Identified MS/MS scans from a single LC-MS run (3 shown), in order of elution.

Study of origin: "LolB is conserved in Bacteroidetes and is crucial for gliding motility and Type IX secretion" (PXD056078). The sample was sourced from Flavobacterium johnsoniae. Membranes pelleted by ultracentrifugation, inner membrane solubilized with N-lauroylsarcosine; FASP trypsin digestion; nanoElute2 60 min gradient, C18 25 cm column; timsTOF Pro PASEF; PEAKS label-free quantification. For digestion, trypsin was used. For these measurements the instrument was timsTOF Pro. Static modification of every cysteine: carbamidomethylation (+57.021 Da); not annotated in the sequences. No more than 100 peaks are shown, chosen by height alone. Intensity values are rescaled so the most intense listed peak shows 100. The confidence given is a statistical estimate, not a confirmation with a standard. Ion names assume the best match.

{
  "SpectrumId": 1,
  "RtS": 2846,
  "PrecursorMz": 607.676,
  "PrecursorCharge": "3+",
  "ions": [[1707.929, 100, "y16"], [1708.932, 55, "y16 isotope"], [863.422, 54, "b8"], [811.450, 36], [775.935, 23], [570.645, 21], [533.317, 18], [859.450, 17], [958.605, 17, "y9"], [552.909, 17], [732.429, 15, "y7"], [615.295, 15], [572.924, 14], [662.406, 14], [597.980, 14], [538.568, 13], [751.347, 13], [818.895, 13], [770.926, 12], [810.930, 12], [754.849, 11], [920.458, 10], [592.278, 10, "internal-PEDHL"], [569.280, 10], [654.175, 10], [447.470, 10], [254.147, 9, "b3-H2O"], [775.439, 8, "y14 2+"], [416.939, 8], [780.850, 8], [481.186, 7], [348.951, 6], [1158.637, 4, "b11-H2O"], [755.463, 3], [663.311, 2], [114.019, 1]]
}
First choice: ISAPEDHLIISILNTGK
Match confidence: very likely
Competing matches: none
Mods: none
Bond coverage: 4 of 16
From protein: histidine kinase (SAMN05444388_1215, A0A1M5VXE4)
Residues: 376-392
Organism: Flavobacterium johnsoniae

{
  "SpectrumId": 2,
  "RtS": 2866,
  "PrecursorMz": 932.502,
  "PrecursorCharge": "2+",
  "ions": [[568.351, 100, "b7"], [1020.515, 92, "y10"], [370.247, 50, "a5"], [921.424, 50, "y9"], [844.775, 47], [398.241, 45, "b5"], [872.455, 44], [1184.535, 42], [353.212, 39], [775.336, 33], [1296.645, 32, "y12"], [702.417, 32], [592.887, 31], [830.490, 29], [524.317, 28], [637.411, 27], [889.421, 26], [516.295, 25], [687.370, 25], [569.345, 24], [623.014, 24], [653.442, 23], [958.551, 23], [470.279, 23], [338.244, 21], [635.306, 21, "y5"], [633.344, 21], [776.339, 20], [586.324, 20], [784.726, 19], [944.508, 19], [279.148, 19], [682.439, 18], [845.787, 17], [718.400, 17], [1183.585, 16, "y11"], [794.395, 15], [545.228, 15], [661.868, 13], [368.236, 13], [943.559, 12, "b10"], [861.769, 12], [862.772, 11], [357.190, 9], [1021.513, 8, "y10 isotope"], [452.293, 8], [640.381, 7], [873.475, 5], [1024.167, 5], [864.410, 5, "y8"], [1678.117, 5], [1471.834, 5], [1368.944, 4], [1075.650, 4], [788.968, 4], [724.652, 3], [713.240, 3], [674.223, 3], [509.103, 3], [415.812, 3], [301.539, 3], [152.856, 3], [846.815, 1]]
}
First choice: LAGGVAVLYVGAASEVEMK
Match confidence: very likely
Competing matches: none
Mods: none
Bond coverage: 7 of 18
From protein: Chaperonin GroEL (groEL, A5FIV1)
Residues: 372-390
Organism: Flavobacterium johnsoniae

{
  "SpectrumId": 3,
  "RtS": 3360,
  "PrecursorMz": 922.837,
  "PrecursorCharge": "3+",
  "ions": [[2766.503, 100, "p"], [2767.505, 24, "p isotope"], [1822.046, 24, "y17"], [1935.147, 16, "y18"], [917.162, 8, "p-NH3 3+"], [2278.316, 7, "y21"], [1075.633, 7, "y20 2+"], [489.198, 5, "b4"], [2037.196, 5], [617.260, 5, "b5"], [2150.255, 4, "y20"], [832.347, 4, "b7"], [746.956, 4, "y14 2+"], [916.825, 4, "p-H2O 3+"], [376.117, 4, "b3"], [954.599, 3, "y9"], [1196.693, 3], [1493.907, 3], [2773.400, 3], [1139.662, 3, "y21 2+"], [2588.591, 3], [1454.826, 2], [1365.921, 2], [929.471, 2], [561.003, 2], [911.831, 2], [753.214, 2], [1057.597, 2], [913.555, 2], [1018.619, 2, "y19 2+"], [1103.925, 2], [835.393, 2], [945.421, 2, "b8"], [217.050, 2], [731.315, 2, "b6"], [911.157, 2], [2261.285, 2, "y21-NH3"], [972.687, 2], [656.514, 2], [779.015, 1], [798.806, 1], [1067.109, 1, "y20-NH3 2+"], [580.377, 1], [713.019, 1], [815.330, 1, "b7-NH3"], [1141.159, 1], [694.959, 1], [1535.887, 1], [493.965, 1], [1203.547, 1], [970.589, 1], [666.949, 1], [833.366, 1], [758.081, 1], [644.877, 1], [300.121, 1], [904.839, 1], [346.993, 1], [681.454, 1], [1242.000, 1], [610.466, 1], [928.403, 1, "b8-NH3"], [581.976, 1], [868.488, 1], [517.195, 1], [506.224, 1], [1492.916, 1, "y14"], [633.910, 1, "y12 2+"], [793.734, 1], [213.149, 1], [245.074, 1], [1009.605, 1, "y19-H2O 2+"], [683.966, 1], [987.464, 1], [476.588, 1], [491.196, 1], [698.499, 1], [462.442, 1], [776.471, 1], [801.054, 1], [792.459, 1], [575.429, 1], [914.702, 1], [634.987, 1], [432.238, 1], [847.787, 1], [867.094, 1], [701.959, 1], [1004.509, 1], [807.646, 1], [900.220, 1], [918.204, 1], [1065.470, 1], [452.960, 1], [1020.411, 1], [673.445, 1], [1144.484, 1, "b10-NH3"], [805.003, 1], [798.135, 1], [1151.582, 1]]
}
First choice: MDELQNTISEIPELAKPVSVVNLVK
Match confidence: very likely
Competing matches: none
Mods: none
Bond coverage: 9 of 24
From protein: SSD domain-containing protein (SAMN05444388_111102, A0A1M5TET7)
Residues: 488-512
Organism: Flavobacterium johnsoniae